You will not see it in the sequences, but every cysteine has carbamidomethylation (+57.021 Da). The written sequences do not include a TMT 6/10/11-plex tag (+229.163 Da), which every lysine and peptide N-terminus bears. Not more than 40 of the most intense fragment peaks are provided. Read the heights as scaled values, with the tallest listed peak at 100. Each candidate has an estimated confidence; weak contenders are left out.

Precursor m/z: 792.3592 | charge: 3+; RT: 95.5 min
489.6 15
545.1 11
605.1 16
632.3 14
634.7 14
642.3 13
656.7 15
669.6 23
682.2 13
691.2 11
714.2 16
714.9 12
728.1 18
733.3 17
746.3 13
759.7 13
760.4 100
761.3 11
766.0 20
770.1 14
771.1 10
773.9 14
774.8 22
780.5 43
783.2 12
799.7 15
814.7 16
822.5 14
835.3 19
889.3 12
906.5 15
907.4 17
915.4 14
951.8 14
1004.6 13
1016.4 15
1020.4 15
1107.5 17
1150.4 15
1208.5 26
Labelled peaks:
| m/z | ion |
|---|---|
| 634.7 | y11^2 |
| 760.4 | y7-17 |
| 761.3 | y7-17 isotope |
| 889.3 | y8-17 |
| 906.5 | y8 |
| 1020.4 | y9 |
| 1107.5 | b7 |
| 1208.5 | b8 |
Top candidate: LVFDNCETFNEDDSDIGR
Estimated confidence: 90%
Modifications: only the fixed ones | Elemental formula: C97[13C]4H152N25[15N]O38S | Mass error: -1.2 ppm | Share of listed intensity explained: 29% | Bond coverage: 4 of 17 | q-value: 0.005 | Precursor neutral mass: 2374.056 Da | Stretches of unproven order: L1-E7, E11-R18

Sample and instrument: Sample source (organism): Homo sapiens. Recorded for this sample: fraction: 17. Proteins were cut into peptides with trypsin. Data were collected with CID fragmentation on Orbitrap Fusion Lumos. Low-resolution MS/MS; allow 0.5 m/z on fragment masses.